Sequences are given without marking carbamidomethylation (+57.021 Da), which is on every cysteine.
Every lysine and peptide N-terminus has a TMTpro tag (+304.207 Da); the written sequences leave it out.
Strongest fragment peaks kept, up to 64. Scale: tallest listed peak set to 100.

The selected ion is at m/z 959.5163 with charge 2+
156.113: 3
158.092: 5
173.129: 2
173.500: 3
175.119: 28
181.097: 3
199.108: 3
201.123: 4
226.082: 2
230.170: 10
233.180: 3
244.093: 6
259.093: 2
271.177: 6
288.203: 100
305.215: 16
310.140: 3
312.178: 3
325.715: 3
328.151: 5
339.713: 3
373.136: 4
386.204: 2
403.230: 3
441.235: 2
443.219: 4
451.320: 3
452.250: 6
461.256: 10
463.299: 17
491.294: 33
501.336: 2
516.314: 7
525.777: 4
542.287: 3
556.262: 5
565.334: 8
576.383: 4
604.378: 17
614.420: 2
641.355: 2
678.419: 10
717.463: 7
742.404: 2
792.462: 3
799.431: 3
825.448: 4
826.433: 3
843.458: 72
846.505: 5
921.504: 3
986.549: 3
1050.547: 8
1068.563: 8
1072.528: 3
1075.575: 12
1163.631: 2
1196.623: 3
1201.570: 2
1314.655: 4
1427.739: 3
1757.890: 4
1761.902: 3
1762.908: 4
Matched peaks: 158.092 [y1-NH3], 175.119 [y1], 181.097 [int. PT-H2O], 199.108 [int. PT], 226.082 [int. EN-H2O], 244.093 [int. EN], 271.177 [y2-NH3], 288.203 [y2], 305.215 [intact tag], 310.140 [int. PTE-H2O], 328.151 [int. PTE], 386.204 [y3-NH3], 403.230 [y3], 441.235 [int. PTEL], 463.299 [a1], 491.294 [b1], 516.314 [y4], 556.262 [int. PTELD], 576.383 [a2], 604.378 [b2], 717.463 [b3], 825.448 [y7-H2O], 826.433 [y7-NH3], 843.458 [y7], 846.505 [b4], 1072.528 [y9], 1075.575 [b6], 1201.570 [y10], 1314.655 [y11], 1427.739 [y12]
Candidate peptides: {"WILENDPTELDLR": "firm"}
Modified residues: only the fixed ones; Molecular formula: C80[13C]7H137N19[15N]2O27; Precursor mass error: +0.6 ppm; Order not shown by the fragments: N5-D6, P7-E9

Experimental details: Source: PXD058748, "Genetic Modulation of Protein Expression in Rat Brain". Sample organism: Rattus norvegicus. Recorded for this sample: material: whole brain. Proteins were subjected to digestion with trypsin. MS instrument: Orbitrap Fusion | fragmentation: HCD.